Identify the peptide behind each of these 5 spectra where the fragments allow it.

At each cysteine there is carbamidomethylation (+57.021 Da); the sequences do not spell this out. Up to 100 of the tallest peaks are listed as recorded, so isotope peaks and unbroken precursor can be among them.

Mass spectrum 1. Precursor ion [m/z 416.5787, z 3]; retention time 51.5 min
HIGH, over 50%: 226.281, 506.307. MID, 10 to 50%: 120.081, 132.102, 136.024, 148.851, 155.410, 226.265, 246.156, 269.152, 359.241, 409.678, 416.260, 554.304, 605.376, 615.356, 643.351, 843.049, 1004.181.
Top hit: RGLGTSAVFIAR
ID confidence: 0.90
Competing matches: none in contention
Modifications: none; Mass error: -0.3 ppm; Observed mass: 1246.714 Da; Order taken from the database: R1-A7, A11-R12
Identified fragments:
- y4, 506.307
- a7, 615.356
- b7, 643.351
- y5, 605.376
- y3, 359.241
- imm(F), 120.081
- y2, 246.156
- b6-H2O, 554.304

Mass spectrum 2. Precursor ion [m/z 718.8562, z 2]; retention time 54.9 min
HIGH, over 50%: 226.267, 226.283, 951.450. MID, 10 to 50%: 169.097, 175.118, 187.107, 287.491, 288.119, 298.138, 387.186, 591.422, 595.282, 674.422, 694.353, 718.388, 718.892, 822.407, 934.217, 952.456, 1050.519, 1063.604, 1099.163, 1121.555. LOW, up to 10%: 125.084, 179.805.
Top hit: VSEAVEQVAYADR
ID confidence: 0.99
Competing matches: none in contention
Modifications: none; Mass error: +2.5 ppm; Observed mass: 1435.698 Da; Order taken from the database: V1-S2, A9-D12
Identified fragments:
- y8, 951.450
- y9, 1050.519
- y5, 595.282
- y7, 822.407
- b4, 387.186
- y8 isotope, 952.456
- y6, 694.353
- b2, 187.107
- y10, 1121.555
- internal SEA, 288.119
- y1, 175.118
- b3-H2O, 298.138
- b2-H2O, 169.097

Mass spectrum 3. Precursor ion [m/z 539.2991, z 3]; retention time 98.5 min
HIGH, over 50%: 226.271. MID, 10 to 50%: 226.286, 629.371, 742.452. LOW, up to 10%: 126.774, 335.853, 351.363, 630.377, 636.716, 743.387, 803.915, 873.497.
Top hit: TSLALQEMIGGLQVR
ID confidence: 0.60
Competing matches: other 0.40
Observed mass: 1614.875 Da
Identified fragments:
- y6, 629.371
- y7, 742.452
- y6 isotope, 630.377
- b7, 743.387
- y8, 873.497

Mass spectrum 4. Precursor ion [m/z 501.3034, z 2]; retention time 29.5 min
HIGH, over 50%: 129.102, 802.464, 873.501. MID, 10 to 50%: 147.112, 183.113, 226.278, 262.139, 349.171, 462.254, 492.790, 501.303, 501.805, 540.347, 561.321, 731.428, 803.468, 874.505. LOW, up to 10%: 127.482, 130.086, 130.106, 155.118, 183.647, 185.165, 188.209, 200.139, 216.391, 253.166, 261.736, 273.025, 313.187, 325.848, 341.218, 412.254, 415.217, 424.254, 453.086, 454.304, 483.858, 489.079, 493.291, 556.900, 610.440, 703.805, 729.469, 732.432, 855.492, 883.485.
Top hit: KAAGLVLSDK
ID confidence: 0.99
Competing matches: none in contention
Modifications: none; Mass error: +0.6 ppm; Observed mass: 1000.592 Da; Order taken from the database: G4-L5
Identified fragments:
- y1-H2O, 129.102
- y9, 873.501
- y8, 802.464
- p++, 501.303
- y3, 349.171
- y1, 147.112
- p++ isotope, 501.805
- y9 isotope, 874.505
- y7, 731.428
- y4, 462.254
- p-NH3++, 492.790
- b6, 540.347
- y8 isotope, 803.468
- y5, 561.321
- y2, 262.139
- b2-NH3, 183.113
- p-NH3++ isotope, 493.291
- y1-NH3, 130.086
- internal AGLV, 341.218
- b2, 200.139
- b9, 855.492
- y7 isotope, 732.432
- y1-H2O isotope, 130.106
- internal AAGL, 313.187
- b3-H2O, 253.166
- b5-NH3, 424.254
- internal VLSD, 415.217

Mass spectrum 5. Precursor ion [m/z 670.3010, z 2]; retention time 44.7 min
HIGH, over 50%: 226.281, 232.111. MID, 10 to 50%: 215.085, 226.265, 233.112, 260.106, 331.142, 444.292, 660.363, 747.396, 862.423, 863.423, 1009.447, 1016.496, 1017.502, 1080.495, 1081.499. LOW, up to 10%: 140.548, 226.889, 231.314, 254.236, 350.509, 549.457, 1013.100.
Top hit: CVAM(ox)DSTDGLVR
ID confidence: 0.99
Competing matches: none in contention
Modifications: oxidation on M4; Mass error: -2.5 ppm; Observed mass: 1338.587 Da; Order taken from the database: C1-V2, T7-D8, G9-R12
Identified fragments:
- a2, 232.111
- y10-CH4SO, 1016.496
- y10, 1080.495
- b2, 260.106
- y4, 444.292
- y8, 862.423
- y7, 747.396
- b3, 331.142
- y10 isotope, 1081.499
- y6, 660.363
- y10-CH4SO isotope, 1017.502
- y8 isotope, 863.423
- a2 isotope, 233.112

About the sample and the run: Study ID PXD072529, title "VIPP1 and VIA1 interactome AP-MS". Species in the dataset: Synechocystis sp. PCC 6803 and Chlamydomonas reinhardtii. Experimental condition: extract: co-immunoprecipitation eluate, in-gel trypsin digest. Enzyme: trypsin. Ions fragmented via HCD.